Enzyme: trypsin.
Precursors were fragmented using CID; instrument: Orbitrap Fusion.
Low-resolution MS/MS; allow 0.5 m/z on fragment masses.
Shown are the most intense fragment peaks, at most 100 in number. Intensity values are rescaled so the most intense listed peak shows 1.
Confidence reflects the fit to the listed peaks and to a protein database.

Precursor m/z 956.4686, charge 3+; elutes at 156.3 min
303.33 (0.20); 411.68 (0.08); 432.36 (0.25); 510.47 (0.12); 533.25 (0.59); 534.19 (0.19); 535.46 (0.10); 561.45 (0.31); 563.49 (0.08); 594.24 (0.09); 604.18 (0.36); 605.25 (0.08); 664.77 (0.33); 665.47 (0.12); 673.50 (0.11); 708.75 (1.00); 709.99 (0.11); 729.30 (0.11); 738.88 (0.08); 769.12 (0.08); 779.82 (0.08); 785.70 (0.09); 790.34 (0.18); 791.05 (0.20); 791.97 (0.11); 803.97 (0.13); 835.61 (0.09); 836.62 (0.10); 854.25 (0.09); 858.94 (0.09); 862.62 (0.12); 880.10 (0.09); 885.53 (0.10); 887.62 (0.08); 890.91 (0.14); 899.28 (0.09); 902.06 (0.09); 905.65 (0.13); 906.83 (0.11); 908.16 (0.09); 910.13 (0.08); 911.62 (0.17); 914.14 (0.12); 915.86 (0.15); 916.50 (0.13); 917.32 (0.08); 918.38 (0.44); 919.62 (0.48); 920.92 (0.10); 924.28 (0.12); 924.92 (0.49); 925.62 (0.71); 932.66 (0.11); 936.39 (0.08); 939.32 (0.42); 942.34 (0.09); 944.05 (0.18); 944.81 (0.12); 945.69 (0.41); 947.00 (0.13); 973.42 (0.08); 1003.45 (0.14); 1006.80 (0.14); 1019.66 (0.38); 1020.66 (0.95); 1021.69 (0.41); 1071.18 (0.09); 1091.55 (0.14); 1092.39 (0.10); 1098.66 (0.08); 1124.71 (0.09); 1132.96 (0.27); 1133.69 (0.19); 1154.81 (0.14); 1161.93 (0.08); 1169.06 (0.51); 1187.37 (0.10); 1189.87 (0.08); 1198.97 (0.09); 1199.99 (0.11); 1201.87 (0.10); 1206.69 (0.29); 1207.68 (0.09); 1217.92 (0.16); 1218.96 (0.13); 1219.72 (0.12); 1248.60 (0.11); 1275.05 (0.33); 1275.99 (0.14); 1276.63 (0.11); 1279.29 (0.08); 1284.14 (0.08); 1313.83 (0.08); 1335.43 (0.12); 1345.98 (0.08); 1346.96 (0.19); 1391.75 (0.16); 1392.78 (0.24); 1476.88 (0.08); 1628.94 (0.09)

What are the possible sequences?
1. [+229.1629]-AFIFPITPASAMGENADDWATEQR, firm

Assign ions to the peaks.
b4 708.75, y8 1020.66, y4 533.25, y17^2+ or b16^2+ 924.92, y8 M+1 1021.69, b7 1019.66, y5 604.18, b3 561.45, b19^2+ 1132.96, y3 432.36, y2 303.33, y4 M+1 534.19, y6 790.34, y12 1391.75, y9 1091.55, y7 905.65, y9 M+1 1092.39, b11 1345.98, y5 M+1 605.25, b8-18 1098.66, y23^2+ 1284.14, b12 1476.88